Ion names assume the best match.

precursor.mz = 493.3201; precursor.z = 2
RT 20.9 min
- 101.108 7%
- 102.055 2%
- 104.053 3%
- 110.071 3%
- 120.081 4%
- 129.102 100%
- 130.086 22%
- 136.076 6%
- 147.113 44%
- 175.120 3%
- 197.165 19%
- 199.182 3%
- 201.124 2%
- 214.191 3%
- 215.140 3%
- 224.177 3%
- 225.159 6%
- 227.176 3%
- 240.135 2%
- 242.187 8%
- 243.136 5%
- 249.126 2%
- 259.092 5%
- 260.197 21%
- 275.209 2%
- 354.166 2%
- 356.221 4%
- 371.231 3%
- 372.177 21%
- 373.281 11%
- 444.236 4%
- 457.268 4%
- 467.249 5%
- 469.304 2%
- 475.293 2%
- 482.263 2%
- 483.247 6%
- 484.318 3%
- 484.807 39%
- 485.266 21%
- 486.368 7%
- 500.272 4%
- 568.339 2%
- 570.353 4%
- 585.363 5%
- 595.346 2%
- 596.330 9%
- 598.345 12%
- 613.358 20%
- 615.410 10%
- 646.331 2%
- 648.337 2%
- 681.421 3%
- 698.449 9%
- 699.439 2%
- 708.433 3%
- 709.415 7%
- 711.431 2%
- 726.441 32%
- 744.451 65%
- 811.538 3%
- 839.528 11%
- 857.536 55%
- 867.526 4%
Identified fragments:
129.102 → y1-H2O
744.451 → y6
857.536 → y7
147.113 → y1
484.807 → parent-NH3(2+)
726.441 → b6
130.086 → y1-NH3
372.177 → IEE internal
260.197 → y2
613.358 → b5
839.528 → b7
373.281 → y3
615.410 → y5
698.449 → a6
596.330 → b5-NH3
242.187 → b2
486.368 → y4
709.415 → b6-NH3
101.108 → a1
483.247 → b4-NH3
225.159 → b2-NH3
243.136 → IE internal
259.092 → EE internal
585.363 → a5
500.272 → b4
356.221 → EIL internal
214.191 → a2
227.176 → IL internal
708.433 → b6-H2O
224.177 → b2-H2O
215.140 → IE-CO internal
199.182 → IL-CO internal
484.318 → parent-H2O(2+)
371.231 → b3
102.055 → immonium E
354.166 → IEE-H2O internal
595.346 → b5-H2O
482.263 → b4-H2O
469.304 → EILL internal
Suggested sequence: KIEEILLK
How sure: 99%
Modifications: none
Molecular formula: C46H84N10O13
Share of listed intensity explained: 83%
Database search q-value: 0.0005
From protein: UDP-N-acetylglucosamine 2-epimerase homolog (MMP0357, Q6M0B4)
Residues: 76-83
Species: Methanococcus maripaludis

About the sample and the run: The study's record names Nitratidesulfovibrio vulgaris str. Hildenborough and Methanococcus maripaludis S2. Stationary-phase cells pelleted, washed, sonicated in Tris; 100 µg protein reduced, alkylated and trypsin-digested by protein aggregation capture; peptides analysed by EASY nanoLC1000 with Orbitrap Exploris 480 MS/MS, label-free. The enzyme used for digestion was trypsin. Fragmentation by HCD; spectra measured on Orbitrap Exploris 480.